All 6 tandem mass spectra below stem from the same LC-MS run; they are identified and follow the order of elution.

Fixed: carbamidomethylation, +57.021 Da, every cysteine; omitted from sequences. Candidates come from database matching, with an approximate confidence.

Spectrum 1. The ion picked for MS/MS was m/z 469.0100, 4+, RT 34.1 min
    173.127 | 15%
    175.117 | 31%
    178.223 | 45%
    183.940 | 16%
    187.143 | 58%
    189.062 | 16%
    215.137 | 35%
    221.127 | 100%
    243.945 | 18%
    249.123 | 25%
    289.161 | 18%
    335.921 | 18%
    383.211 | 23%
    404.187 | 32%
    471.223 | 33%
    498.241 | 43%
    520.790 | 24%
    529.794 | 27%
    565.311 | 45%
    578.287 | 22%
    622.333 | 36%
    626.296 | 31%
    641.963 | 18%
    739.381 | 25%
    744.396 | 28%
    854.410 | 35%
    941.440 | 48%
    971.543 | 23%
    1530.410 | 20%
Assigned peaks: 175.117 [y1 +R], 289.161 [y2 +N], 404.187 [y3 +D], 744.396 [y6 +NLL], 971.543 [b8], 529.794 [b9²⁺ +S], 565.311 [b10²⁺ +A], 622.333 [b11²⁺ +N], 520.790 [b9-H2O²⁺]
Proposed sequence: RRLGNVFQSANLLDNR (90%)
Chemical formula: C79H133N29O24
Cleavages seen: 7 of 15
Residues the ladder does not order: R1-Q8

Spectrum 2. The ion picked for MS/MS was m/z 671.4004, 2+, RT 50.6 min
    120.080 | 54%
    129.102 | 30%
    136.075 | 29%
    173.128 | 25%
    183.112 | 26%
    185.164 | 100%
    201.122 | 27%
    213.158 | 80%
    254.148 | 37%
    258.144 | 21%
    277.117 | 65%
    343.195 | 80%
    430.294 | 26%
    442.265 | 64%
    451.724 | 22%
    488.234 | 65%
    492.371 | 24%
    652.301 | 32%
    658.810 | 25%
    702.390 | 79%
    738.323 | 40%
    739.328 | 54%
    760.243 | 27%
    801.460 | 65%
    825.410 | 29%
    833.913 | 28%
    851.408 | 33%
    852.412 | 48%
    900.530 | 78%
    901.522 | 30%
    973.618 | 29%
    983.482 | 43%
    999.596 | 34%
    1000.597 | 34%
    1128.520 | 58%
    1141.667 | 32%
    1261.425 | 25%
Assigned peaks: 702.390 [y6], 801.460 [y7 +V], 900.530 [y8 +V], 999.596 [y9 +V], 1141.667 [y11 +AA], 201.122 [b2 +VT], 343.195 [b4 +AA], 442.265 [b5 +V], 183.112 [b2-H2O], 254.148 [b3-H2O], 173.128 [a2], 1000.597 [y9 M+1]
Proposed sequence: VTAAVVVPVMLSR (90%)
Chemical formula: C60H108N16O16S
Cleavages seen: 5 of 12
Residues the ladder does not order: V1-T2, P8-R13

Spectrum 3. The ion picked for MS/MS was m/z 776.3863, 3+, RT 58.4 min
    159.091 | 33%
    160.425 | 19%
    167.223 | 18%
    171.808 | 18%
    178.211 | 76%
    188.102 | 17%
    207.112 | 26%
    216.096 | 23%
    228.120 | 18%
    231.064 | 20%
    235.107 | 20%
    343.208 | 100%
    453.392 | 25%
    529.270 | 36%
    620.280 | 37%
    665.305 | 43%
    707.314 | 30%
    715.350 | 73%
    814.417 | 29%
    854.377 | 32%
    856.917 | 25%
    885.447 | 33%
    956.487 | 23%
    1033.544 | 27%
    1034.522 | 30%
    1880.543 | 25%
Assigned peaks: 343.208 [y3 +PAR], 529.270 [y5 +AD], 715.350 [y6 +W], 814.417 [y7 +V], 885.447 [y8 +A], 216.096 [b2 +NT], 665.305 [b13²⁺], 188.102 [a2], 159.091 [imm W]
Proposed sequence: NTESAFGHTGLVDIAVWADPAR (90%)
Chemical formula: C103H155N29O33
Cleavages seen: 7 of 21
Residues the ladder does not order: N1-T2, E3-D13, A18-D19, P20-R22

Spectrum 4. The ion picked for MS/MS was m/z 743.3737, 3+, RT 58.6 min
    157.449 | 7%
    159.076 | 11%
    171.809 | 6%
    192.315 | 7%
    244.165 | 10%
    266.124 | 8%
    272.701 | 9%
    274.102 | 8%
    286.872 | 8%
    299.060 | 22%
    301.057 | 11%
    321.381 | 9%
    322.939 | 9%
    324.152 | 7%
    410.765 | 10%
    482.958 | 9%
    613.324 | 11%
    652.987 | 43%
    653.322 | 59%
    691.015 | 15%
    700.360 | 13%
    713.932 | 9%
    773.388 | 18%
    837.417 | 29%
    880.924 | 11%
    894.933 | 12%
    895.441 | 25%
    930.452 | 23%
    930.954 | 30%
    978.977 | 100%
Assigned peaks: 773.388 [y13²⁺], 837.417 [y14²⁺ +Q], 894.933 [y15²⁺ +D], 930.452 [y16²⁺ +A], 978.977 [y17²⁺ +P], 652.987 [y17³⁺], 159.076 [b2 +TG], 880.924 [b16-H2O²⁺], 244.165 [a3], 653.322 [y17³⁺ M+1], 895.441 [y15²⁺ M+1], 930.954 [y16²⁺ M+1]
Proposed sequence: TGLPADQFTSTIERFNGFAR (90%)
Chemical formula: C99H150N28O31
Cleavages seen: 6 of 19
Residues the ladder does not order: T1-G2, F8-R20

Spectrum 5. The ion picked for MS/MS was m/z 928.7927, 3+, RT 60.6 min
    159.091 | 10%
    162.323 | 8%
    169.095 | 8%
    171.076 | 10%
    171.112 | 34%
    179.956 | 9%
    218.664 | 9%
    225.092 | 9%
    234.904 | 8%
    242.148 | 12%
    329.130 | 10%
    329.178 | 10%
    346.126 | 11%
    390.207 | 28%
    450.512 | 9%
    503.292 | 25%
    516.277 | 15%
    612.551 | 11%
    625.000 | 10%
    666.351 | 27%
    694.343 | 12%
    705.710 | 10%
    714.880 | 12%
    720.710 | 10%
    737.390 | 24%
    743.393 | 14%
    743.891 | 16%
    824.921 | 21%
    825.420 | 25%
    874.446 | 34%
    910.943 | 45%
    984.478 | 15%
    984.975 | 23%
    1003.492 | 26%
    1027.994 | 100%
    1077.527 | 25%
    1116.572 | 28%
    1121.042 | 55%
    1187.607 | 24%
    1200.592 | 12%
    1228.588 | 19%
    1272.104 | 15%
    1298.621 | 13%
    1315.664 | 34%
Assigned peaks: 390.207 [y3 +TNR], 503.292 [y4 +I], 666.351 [y5 +Y], 737.390 [y6 +A], 874.446 [y7 +H], 1003.492 [y8 +E], 1116.572 [y9 +L], 1187.607 [y10 +A], 1315.664 [y11 +Q], 714.880 [y12²⁺ +I], 743.393 [y13²⁺ +G], 824.921 [y14²⁺ +Y], 910.943 [y16²⁺ +GD], 984.478 [y17²⁺ +F], 1027.994 [y18²⁺ +S], 1077.527 [y19²⁺ +V], 1121.042 [y20²⁺ +S], 1228.588 [y23²⁺ +GGT], 1272.104 [y24²⁺ +S], 171.112 [b2 +GI], 242.148 [b3 +A], 329.178 [b4 +S], 1298.621 [y25-H2O²⁺], 743.891 [y13²⁺ M+1], 825.420 [y14²⁺ M+1], 984.975 [y17²⁺ M+1]
Proposed sequence: GIASGGTSVSFGDYGIQALEHAYITNR (99%)
Chemical formula: C122H186N34O41
Cleavages seen: 20 of 26
Residues the ladder does not order: G1-I2, G5-T7, G12-D13, T25-R27

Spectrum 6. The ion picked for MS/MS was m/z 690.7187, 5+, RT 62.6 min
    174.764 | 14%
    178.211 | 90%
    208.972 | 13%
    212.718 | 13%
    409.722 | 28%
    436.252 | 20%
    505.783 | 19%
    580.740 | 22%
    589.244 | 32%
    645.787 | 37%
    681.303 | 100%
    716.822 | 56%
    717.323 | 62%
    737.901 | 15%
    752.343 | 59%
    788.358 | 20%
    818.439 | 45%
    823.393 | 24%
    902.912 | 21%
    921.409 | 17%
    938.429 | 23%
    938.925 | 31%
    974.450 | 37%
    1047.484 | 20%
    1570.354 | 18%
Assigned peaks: 436.252 [y4], 818.439 [y8], 409.722 [y8²⁺], 902.912 [y17²⁺], 938.429 [y18²⁺ +A], 589.244 [b12²⁺], 645.787 [b13²⁺ +L], 681.303 [b14²⁺ +A], 716.822 [b15²⁺ +A], 752.343 [b16²⁺ +A], 823.393 [b18²⁺ +AA], 938.925 [b20²⁺ +CA], 1047.484 [y10-NH3], 717.323 [b15²⁺ M+1]
Proposed sequence: IDTGHDHGAGDTLAAAAACALAHGMDMPDAVAFAK (90%)
Chemical formula: C145H225N43O49S3
Cleavages seen: 10 of 34
Residues the ladder does not order: I1-T12, C19-A20, L21-M27, P28-V31, A32-K35

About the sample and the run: The sample under study is from Mycolicibacterium smegmatis. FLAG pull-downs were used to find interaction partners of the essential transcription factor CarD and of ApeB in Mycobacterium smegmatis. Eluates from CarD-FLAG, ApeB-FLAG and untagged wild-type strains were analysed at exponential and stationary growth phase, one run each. Proteolytic enzyme: trypsin. Acquisition: HCD on Orbitrap Fusion Lumos.